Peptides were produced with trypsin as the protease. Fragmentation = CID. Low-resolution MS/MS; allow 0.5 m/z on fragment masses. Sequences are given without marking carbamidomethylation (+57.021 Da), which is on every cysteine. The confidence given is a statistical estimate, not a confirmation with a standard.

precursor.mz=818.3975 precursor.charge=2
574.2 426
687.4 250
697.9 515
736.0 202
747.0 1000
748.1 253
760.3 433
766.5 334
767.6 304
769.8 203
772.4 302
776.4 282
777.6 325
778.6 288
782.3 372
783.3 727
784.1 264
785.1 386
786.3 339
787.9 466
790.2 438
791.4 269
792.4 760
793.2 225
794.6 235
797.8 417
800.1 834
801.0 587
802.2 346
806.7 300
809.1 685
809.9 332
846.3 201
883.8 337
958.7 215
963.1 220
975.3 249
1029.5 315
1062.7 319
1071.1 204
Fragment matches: {"574.2": "y_5", "1029.5": "y_9", "809.1": "prec-H2O++"}
Ranked matches: {"GSDM(ox)SLQDIVAQDIK": "tentative, 55%", "other": "tentative, 45%"}